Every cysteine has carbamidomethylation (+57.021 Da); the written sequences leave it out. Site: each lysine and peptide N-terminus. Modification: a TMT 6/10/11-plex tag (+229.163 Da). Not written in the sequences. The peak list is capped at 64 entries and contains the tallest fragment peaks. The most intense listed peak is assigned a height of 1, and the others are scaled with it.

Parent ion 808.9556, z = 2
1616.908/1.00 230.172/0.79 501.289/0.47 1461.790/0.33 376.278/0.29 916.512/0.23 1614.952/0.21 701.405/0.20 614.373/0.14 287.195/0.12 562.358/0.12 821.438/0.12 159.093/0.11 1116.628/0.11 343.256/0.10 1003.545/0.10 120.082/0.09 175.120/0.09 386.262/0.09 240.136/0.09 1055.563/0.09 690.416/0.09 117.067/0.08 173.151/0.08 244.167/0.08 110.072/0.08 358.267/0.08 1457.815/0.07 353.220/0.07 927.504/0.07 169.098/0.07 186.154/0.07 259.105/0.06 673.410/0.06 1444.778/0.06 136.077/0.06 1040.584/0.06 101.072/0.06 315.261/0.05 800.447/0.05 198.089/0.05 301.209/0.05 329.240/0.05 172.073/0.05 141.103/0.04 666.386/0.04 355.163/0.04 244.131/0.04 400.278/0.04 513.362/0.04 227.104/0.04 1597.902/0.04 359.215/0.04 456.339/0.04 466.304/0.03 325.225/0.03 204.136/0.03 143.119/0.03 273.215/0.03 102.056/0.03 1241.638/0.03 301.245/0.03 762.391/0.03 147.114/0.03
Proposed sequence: GVDLSPEQWK
Assignment confidence: secure
Modified residues: only the fixed ones
Molecular formula: C68[13C]8H119N15[15N]2O21
Mass error: -0.6 ppm
Cleavages seen: 8 of 9
Source protein: Aminotransferase (tyrB1, Q0KCH9)
Location: 188-197
Protein's organism: Cupriavidus necator
Order taken from the database: P6-E7
Annotated peaks: 101.072 is imm Q, 102.056 is imm E, 159.093 is imm W, 230.172 is intact tag, 287.195 is b1, 355.163 is internal PEQ, 358.267 is a2, 376.278 is y1, 386.262 is b2, 501.289 is b3, 562.358 is y2, 614.373 is b4, 673.410 is a5, 690.416 is y3, 701.405 is b5, 800.447 is p-NH3++, 916.512 is y5, 927.504 is b7, 1003.545 is y6, 1055.563 is b8, 1116.628 is y7, 1241.638 is b9, 1616.908 is p

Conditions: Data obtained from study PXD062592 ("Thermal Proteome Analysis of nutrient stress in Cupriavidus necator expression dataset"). The sample was sourced from Cupriavidus necator H16. Cells lysed in urea or heated over a 30–100 °C gradient then lysed; tryptic digestion, TMT-10plex labelling for thermal profiling; nano-LC C18, 300 min gradient; Q Exactive positive mode, top-12 DDA HCD; MaxQuant search. Experimental condition: strain: H16; material: cells. Enzyme: trypsin. The instrument used was Q Exactive. The software merged each recognised isotope cluster into one peak at charge 1.